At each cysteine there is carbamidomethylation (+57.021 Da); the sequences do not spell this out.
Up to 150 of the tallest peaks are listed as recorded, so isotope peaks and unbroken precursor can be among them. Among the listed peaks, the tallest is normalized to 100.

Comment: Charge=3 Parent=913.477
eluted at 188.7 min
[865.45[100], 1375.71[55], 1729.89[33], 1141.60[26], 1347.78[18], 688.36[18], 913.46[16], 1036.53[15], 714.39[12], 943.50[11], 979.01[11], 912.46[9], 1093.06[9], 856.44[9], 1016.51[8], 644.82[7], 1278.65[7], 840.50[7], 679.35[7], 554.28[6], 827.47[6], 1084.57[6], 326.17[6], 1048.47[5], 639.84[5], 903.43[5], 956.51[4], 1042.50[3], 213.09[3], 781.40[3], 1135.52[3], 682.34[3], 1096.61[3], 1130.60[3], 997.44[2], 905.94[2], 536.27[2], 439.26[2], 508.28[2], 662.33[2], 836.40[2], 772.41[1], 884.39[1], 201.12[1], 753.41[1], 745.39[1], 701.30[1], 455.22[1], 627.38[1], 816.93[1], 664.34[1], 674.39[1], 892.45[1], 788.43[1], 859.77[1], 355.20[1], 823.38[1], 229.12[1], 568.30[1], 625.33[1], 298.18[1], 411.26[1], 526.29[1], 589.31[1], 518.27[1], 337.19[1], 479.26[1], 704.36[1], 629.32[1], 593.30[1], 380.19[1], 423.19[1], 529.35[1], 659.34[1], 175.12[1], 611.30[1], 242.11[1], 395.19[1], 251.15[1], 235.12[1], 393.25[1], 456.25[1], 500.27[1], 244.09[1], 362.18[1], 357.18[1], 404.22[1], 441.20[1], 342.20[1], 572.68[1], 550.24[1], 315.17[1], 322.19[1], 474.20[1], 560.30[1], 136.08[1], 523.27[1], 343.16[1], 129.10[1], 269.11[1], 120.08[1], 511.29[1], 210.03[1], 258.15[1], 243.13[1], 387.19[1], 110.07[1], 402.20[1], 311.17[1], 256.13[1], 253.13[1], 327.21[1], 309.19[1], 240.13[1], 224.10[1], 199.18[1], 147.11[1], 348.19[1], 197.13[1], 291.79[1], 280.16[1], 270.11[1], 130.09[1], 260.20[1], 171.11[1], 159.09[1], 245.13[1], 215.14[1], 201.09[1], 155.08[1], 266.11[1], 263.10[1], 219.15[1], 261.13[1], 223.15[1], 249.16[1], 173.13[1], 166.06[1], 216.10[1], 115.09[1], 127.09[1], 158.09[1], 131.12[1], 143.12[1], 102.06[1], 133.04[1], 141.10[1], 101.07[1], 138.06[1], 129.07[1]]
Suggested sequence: EVPDLLDAGVPGSLPHGQELPVNGTAR (very high, 98%)
Mods: none
Calculated mass: 2737.4035 Da
Explained intensity: 73%
Bond coverage: 20 of 26
Protein match: Beta'-coat protein (TGRH88_042220, A0A7J6JZN0)
Protein positions: 948-974
Organism: Toxoplasma gondii
Matched peaks: 865.45 y17++, 1375.71 y13+, 1729.89 y17+, 1141.60 y11+, 688.36 y13++, 1036.53 y21++, 714.39 y7+, 943.50 y19++, 979.01 y20++, 1093.06 y22++, 856.44 y17-H2O++, 1278.65 y12+, 679.35 y13-H2O++, 554.28 b5+, 827.47 y8+, 1084.57 y10+, 326.17 b3+, 639.84 y12++, 956.51 y9+, 213.09 int PD, 536.27 b5-H2O+, 439.26 int PDLL, 662.33 int PHGQEL, 201.12 a2+, 816.93 y16++, 892.45 b9-H2O+, 788.43 y15++, 355.20 int PGSL, 229.12 b2+, 298.18 a3+, 526.29 a5+, 589.31 int PGSLPH, 518.27 y5+, 423.19 b4-H2O+, 175.12 y1+, 242.11 int PGS, 235.12 int PH, 244.09 int DAG, 357.18 int LDAG, 404.22 y4+, 441.20 b4+, 342.20 int DLL, 343.16 int DAGV, 258.15 int GSL, 243.13 int EL, 110.07 imm(H), 311.17 int PVN, 240.13 int GSL-H2O, 224.10 int PGS-H2O, 197.13 int VP, 215.14 int EL-CO, 155.08 int PG, 127.09 int PG-CO, 158.09 y1-NH3+, 102.06 a1+, 101.07 imm(Q), 129.07 int AG

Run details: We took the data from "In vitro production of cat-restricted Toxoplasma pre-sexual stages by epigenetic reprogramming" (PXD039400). The study's record names Homo sapiens and Toxoplasma gondii RH. Sample details: strain: RH AP2XII-1 mAID / AP2XI-2 mAID; material: infected human foreskin fibroblast cells; genotype: AP2XII-1 and AP2XI-2 conditional double knockdown (auxin-inducible degron); treatment: indole-3-acetic acid (AP2 depletion); time: 48 h; medium: DMEM with 10% fetal bovine serum. The digest was prepared with trypsin. Measurements were performed with Q Exactive HF as the instrument.